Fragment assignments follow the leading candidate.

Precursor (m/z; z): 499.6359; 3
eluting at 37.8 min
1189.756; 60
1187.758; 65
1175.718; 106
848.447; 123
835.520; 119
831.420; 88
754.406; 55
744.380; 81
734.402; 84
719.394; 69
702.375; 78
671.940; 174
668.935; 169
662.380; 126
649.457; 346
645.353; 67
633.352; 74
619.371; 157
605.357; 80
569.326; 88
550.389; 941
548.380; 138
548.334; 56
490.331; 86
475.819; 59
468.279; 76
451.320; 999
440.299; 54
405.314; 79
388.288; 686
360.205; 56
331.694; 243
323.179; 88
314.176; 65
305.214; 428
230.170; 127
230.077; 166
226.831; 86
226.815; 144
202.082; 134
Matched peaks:
ion	m/z
a2	202.082
b2	230.077
cleaved tag	305.214
b3-NH3^2	323.179
b3^2	331.694
b4^2	360.205
y1	451.320
K[+304.2071]G internal	490.331
DK[+304.2071] internal	548.334
y2	550.389
DK[+304.2071]G internal	605.357
K[+304.2071]GE internal	619.371
b3-NH3	645.353
y3	649.457
b3	662.380
b4-NH3	702.375
b4	719.394
DK[+304.2071]GE internal	734.402
b5-NH3	831.420
y5	835.520
b5	848.447
Peptide: NDK[+304.2071]GEVVK[+304.2071]
Match confidence: 99%
Next best: none
Modified residues: a TMTpro tag on K3 and a TMTpro tag on K8
Formula: C53[13C]14H115N13[15N]4O20
Theoretical neutral mass: 1495.8855 Da
Share of listed intensity explained: 66%
Bonds covered: 6 of 7
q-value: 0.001
Protein's organism: Bdellovibrio bacteriovorus
Observed mass: 1495.886 Da
Order taken from the database: N1-D2

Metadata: The peptides result from digestion with trypsin. Acquisition was done on Orbitrap Fusion Lumos.